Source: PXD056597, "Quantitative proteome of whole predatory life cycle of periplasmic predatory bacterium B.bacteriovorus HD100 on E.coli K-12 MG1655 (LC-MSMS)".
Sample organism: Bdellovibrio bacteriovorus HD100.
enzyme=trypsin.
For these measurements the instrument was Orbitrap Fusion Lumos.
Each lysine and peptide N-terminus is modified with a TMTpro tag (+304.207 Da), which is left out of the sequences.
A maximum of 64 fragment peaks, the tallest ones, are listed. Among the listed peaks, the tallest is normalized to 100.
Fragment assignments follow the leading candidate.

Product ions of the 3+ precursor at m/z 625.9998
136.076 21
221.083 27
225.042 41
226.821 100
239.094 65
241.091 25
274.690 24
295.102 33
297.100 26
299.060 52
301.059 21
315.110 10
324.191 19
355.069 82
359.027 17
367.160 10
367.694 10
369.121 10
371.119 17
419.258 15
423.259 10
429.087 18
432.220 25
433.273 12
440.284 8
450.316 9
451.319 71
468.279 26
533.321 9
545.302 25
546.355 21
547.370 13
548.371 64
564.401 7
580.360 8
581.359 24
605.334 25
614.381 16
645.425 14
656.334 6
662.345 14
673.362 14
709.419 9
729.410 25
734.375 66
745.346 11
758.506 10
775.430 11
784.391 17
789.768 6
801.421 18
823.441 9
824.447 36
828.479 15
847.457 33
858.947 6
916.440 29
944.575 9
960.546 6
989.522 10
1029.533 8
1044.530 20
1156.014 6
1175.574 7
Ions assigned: y4 = 432.220, y5 = 545.302, y6 = 673.362, y7 = 801.421, y8 = 916.440, y9 = 1029.533, b1 = 419.258, b2 = 605.334, b3 = 734.375, b4 = 847.457, b5 = 960.546, y6-NH3 = 656.334, y7-NH3 = 784.391
Best match: NWELLDQQLGAER [confident]
Elemental formula: C76[13C]7H131N21[15N]2O26
Theoretical neutral mass: 1874.9811 Da
Precursor mass error: -1.9 ppm
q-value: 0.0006
Protein's organism: Bdellovibrio bacteriovorus
Observed mass: 1874.978 Da
Likely co-fragmented peptide: YLQDYGMGPETPLGEPK, 4+, precursor 626.58. Ions: y1 = 451.319, y2 = 548.371, b2 = 581.359, b3 = 709.419, b4 = 824.447, y6 = 944.575, b6 = 1044.530, b7 = 1175.574